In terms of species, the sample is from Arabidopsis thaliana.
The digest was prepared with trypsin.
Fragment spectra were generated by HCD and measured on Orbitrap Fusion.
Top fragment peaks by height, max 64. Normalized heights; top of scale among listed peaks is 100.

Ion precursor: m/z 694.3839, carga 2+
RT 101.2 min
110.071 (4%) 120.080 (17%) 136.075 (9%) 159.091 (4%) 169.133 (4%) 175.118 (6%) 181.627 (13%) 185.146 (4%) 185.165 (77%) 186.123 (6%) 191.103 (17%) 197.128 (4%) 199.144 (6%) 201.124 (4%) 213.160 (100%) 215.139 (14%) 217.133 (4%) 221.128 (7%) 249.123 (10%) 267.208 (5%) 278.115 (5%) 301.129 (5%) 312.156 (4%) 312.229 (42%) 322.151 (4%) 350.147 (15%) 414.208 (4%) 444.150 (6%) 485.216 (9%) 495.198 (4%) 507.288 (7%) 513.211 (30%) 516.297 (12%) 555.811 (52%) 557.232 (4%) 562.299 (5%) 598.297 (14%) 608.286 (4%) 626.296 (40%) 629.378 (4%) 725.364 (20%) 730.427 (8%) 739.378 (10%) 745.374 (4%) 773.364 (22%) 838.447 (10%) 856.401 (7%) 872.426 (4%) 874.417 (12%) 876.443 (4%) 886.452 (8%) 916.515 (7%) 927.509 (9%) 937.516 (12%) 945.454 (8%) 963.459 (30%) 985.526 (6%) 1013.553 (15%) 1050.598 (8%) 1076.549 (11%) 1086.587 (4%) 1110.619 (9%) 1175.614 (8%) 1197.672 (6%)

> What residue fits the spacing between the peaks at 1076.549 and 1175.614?
They sit 99.065 apart, and that matches valine (V) (residue mass 99.068).

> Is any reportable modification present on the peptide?
Nope.

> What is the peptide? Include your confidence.
* IVVIPDHYIFTA [99%]

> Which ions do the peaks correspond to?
{"immonium H": 110.071, "immonium F": 120.080, "immonium Y": 136.075, "a2": 185.165, "y2": 191.103, "internal VV": 199.144, "b2": 213.160, "internal FT-CO": 221.128, "internal FT": 249.123, "internal HY": 301.129, "b3": 312.229, "internal PDH": 350.147, "internal PDHY": 513.211, "internal PDHYI": 626.296, "internal PDHYIF": 773.364, "b8": 937.516, "y8-H2O": 945.454, "y8": 963.459, "b9": 1050.598, "y9": 1076.549, "y10": 1175.614, "b10": 1197.672}

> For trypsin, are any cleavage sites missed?
Missed cleavages: none.

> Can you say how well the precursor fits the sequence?
Calculation gives m/z 694.3846, hence an error of -1.1 ppm.

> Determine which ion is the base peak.
The ion b2 accounts for m/z 213.160: the first 2 residues (IV), charge 1+.